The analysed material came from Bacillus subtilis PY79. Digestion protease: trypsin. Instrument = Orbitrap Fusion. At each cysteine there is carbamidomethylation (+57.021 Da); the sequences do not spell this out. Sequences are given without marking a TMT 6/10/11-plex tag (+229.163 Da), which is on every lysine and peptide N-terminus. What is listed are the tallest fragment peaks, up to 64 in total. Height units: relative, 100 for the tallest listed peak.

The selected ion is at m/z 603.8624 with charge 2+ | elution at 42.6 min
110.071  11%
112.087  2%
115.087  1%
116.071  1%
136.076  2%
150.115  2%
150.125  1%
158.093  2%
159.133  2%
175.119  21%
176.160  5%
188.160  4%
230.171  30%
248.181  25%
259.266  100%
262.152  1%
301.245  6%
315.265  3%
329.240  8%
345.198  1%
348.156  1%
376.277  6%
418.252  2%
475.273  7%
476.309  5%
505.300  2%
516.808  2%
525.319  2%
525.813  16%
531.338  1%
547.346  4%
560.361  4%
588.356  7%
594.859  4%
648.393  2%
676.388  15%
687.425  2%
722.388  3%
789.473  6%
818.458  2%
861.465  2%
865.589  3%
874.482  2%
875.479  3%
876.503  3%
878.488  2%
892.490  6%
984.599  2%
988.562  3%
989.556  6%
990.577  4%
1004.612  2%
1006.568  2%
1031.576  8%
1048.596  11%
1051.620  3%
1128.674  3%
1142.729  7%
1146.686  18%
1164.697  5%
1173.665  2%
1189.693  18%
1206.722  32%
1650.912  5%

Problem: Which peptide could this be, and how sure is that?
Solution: VFAEISRR
Assignment confidence: 0.99

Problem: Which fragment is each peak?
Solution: 175.119 = y1, 418.252 = y3, 531.338 = y4, 878.488 = y7, 329.240 = b1, 476.309 = b2, 547.346 = b3, 676.388 = b4, 789.473 = b5, 876.503 = b6, 516.808 = b7 2+, 158.093 = y1-NH3, 861.465 = y7-NH3, 301.245 = a1, 648.393 = a4, 594.859 = precursor-H2O 2+, 1206.722 = precursor, 112.087 = imm. R-NH3, 230.171 = whole tag

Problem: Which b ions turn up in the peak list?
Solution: b1, b2, b3, b4, b5, b6 and b7.

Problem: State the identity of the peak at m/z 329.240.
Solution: The ion at m/z 329.240 is b1, corresponding to the first residue (V), charge 1+.

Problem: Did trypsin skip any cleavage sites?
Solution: Total missed: 1 (after R7).

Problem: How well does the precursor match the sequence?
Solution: Compared with the calculated m/z (603.8614), the error amounts to +1.6 ppm.